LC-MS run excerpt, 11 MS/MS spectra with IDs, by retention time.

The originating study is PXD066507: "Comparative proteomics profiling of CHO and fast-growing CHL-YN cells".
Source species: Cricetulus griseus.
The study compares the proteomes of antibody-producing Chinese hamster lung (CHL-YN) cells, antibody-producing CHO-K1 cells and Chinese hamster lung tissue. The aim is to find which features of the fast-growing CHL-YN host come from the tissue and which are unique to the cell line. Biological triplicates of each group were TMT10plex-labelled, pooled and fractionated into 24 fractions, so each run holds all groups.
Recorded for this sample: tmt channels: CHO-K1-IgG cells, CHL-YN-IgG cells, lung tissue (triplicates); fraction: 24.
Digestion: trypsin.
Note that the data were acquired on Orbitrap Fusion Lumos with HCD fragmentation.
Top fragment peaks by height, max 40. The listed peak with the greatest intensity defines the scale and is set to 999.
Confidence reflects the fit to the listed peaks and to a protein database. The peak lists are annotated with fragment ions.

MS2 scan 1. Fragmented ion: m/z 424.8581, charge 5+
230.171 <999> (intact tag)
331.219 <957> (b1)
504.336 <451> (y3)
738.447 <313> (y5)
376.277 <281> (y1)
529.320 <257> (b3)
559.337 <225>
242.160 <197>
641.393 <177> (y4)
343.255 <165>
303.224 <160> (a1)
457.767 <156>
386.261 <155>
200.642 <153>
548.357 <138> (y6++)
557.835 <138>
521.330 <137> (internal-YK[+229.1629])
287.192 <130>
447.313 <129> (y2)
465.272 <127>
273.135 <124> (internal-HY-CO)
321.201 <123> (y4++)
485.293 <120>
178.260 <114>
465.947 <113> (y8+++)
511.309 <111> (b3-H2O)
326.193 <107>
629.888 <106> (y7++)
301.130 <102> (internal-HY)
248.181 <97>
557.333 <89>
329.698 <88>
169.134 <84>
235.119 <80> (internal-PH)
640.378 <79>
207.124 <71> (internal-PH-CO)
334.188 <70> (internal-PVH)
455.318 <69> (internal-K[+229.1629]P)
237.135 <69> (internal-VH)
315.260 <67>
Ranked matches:
1) [+229.1629]-TPTPVHYK[+229.1629]PHGAK[+229.1629], 99%
Modifications: a TMT 6/10/11-plex tag on the N-terminus, a TMT 6/10/11-plex tag on K8 and a TMT 6/10/11-plex tag on K13
Precursor mass error: +1.4 ppm
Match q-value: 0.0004
Neutral mass: 2119.254 Da

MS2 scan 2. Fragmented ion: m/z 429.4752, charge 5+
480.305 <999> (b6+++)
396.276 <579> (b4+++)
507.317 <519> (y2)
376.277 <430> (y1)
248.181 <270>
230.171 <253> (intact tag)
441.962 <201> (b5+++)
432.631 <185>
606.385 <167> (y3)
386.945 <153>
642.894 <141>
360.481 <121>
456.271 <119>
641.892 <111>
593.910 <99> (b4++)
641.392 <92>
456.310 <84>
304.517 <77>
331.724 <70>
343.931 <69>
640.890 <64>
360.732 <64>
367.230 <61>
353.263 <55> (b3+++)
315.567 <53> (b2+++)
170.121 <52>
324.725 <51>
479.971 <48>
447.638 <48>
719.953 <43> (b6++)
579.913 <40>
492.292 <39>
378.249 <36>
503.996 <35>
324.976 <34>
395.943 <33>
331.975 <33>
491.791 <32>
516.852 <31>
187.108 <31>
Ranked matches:
1) [+229.1629]-K[+229.1629]K[+229.1629]IEHDVVMK[+229.1629], 99%
Modifications: a TMT 6/10/11-plex tag on the N-terminus, a TMT 6/10/11-plex tag on K1, a TMT 6/10/11-plex tag on K2 and a TMT 6/10/11-plex tag on K10
Precursor mass error: +1.2 ppm
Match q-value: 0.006
Neutral mass: 2142.340 Da

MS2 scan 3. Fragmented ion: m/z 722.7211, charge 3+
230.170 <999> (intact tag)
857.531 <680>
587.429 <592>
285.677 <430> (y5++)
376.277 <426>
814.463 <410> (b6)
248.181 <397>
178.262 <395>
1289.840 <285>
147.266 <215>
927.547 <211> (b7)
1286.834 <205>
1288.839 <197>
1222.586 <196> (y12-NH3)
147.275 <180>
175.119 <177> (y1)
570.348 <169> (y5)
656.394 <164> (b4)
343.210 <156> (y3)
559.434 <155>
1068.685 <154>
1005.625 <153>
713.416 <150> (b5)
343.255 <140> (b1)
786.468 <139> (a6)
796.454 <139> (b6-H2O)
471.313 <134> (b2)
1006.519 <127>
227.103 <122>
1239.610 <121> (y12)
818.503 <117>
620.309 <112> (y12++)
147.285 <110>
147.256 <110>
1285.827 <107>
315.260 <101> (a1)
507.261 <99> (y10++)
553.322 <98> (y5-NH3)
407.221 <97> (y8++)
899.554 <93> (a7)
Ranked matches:
1) [+229.1629]-IQGQGTLPEAEAGDARPAR, 99%
Modifications: a TMT 6/10/11-plex tag on the N-terminus
Precursor mass error: +1.1 ppm
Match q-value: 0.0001
Neutral mass: 2165.141 Da

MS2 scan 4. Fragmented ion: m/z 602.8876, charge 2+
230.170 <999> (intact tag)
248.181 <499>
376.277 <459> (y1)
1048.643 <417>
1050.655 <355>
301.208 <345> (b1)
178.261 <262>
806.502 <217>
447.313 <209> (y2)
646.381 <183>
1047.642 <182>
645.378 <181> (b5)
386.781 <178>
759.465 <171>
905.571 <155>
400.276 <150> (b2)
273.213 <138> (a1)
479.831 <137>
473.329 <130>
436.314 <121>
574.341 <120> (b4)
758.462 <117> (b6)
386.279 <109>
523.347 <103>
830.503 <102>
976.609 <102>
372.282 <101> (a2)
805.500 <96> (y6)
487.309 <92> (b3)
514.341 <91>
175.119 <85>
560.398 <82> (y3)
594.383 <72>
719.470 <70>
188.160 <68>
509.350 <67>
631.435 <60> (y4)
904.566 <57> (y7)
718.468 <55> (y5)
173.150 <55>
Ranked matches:
1) [+229.1629]-AVSSAIAK[+229.1629], 99%
Modifications: a TMT 6/10/11-plex tag on the N-terminus and a TMT 6/10/11-plex tag on K8
Precursor mass error: +1.1 ppm
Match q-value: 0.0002
Neutral mass: 1203.761 Da

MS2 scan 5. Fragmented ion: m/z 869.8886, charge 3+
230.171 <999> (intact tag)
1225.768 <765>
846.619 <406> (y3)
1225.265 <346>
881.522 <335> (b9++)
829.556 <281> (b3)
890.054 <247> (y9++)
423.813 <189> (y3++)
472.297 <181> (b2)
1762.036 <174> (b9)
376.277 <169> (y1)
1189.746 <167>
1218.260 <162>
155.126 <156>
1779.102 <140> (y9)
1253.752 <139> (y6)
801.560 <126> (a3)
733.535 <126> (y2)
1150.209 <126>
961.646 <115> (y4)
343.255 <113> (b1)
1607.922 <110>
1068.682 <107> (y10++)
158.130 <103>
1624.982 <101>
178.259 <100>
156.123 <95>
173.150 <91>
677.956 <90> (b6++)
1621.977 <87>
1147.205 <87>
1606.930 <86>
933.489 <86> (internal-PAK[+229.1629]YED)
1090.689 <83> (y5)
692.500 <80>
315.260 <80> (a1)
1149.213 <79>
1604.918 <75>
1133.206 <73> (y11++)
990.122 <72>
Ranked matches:
1) [+229.1629]-LEK[+229.1629]PAK[+229.1629]YEDIK[+229.1629]K[+229.1629], 99%
Modifications: a TMT 6/10/11-plex tag on the N-terminus, a TMT 6/10/11-plex tag on K3, a TMT 6/10/11-plex tag on K6, a TMT 6/10/11-plex tag on K11 and a TMT 6/10/11-plex tag on K12
Precursor mass error: +2.1 ppm
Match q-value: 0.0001
Neutral mass: 2606.644 Da

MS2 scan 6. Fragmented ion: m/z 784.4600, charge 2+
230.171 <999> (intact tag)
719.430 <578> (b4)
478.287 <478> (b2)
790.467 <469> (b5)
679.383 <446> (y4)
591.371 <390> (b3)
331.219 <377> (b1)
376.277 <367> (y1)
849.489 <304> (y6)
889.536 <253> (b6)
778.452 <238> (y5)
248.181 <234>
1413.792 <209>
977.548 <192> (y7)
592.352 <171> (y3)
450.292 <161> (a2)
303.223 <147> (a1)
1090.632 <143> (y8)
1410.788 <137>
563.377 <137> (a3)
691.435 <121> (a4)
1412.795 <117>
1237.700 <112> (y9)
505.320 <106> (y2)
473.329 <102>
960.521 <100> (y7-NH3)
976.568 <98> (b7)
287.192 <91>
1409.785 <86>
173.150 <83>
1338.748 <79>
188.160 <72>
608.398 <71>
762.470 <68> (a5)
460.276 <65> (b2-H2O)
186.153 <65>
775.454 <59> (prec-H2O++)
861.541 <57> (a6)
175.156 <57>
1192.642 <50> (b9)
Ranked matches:
1) [+229.1629]-TFLQAVSSEK[+229.1629], 99%
Modifications: a TMT 6/10/11-plex tag on the N-terminus and a TMT 6/10/11-plex tag on K10
Precursor mass error: +2.0 ppm
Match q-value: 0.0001
Neutral mass: 1566.905 Da

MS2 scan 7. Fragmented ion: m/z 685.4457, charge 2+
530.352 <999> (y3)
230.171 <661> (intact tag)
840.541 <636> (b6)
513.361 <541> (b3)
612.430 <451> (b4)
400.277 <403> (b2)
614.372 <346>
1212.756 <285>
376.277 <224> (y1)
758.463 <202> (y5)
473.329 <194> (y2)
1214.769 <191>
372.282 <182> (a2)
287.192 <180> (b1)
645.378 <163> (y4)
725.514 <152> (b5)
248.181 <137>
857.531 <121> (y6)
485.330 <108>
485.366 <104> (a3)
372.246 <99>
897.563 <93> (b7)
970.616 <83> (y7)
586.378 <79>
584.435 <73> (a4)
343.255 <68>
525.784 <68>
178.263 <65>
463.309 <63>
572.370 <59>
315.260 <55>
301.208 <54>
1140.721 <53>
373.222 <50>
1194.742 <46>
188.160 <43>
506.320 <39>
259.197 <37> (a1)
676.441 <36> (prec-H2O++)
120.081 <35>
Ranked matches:
1) [+229.1629]-GLLVLDGPK[+229.1629], 99%
Modifications: a TMT 6/10/11-plex tag on the N-terminus and a TMT 6/10/11-plex tag on K9
Precursor mass error: +1.6 ppm
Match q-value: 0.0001
Neutral mass: 1368.877 Da

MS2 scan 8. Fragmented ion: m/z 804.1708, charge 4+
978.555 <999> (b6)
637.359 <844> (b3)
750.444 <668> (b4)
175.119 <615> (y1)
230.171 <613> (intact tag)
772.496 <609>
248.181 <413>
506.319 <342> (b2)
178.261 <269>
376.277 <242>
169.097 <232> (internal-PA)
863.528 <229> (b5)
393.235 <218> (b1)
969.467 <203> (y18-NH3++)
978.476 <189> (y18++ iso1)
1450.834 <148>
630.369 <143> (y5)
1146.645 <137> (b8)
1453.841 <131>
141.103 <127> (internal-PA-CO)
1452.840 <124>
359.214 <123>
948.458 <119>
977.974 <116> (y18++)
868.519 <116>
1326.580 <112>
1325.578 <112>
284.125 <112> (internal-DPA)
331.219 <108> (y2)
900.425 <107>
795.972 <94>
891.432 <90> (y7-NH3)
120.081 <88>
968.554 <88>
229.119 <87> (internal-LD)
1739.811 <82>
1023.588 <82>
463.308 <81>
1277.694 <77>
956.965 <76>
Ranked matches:
1) [+229.1629]-YIMILDPAISSSGPAGSYRPYDEGLRR, 90%
Modifications: a TMT 6/10/11-plex tag on the N-terminus
Precursor mass error: +1.5 ppm
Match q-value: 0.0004
Neutral mass: 3212.654 Da

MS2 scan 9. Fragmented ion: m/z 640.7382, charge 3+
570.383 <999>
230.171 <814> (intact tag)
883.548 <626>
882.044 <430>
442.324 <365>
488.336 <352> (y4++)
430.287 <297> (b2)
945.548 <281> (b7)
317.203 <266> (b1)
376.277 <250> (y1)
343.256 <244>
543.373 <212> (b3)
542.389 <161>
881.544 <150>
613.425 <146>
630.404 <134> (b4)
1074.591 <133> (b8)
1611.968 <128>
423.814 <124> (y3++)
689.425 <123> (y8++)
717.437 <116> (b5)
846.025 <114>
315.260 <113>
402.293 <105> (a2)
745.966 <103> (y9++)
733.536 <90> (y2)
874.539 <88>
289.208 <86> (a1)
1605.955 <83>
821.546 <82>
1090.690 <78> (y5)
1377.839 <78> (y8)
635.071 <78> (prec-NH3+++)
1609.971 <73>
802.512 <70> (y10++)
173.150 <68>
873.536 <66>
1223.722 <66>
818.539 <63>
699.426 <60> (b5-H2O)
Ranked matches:
1) [+229.1629]-SLLSSLDELK[+229.1629]K[+229.1629], 99%
Modifications: a TMT 6/10/11-plex tag on the N-terminus, a TMT 6/10/11-plex tag on K10 and a TMT 6/10/11-plex tag on K11
Precursor mass error: +0.8 ppm
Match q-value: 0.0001
Neutral mass: 1919.193 Da

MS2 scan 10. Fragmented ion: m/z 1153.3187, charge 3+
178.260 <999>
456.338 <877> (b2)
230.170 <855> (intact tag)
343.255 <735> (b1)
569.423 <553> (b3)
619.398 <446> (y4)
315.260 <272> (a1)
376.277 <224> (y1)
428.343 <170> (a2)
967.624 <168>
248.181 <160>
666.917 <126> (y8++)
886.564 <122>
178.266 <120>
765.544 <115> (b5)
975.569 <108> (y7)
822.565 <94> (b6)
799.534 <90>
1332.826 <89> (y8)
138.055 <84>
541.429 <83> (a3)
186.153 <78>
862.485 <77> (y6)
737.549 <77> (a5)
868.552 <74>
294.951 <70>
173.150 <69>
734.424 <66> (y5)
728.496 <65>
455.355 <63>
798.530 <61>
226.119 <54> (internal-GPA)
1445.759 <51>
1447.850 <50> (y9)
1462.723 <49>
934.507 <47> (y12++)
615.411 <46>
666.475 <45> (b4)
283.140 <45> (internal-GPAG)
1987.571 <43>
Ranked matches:
1) [+229.1629]-LILPVGPAGGNQMLEQYDK[+229.1629]LQDGSVK[+229.1629], 99%
Modifications: a TMT 6/10/11-plex tag on the N-terminus, a TMT 6/10/11-plex tag on K19 and a TMT 6/10/11-plex tag on K26
Precursor mass error: +2.4 ppm
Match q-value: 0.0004
Neutral mass: 3456.934 Da

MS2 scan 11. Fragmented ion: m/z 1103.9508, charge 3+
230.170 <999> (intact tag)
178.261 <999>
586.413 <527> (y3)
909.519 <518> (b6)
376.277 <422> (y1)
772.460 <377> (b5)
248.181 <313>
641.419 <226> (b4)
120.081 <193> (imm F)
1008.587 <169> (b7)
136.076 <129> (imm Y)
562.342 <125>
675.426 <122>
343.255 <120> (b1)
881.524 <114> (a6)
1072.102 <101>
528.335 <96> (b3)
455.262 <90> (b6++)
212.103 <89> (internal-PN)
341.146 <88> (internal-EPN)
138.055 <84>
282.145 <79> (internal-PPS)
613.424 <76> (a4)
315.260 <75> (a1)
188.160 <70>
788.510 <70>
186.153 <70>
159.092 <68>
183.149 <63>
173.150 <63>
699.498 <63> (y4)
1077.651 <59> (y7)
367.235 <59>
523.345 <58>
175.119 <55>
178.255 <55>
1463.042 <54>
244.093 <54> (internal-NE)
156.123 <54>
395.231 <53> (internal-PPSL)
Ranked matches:
1) [+229.1629]-IANLMHVPPSLFTEPNEISQYLPIK[+229.1629], 90%
Modifications: a TMT 6/10/11-plex tag on the N-terminus and a TMT 6/10/11-plex tag on K25
Precursor mass error: +1.7 ppm
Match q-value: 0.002
Neutral mass: 3308.831 Da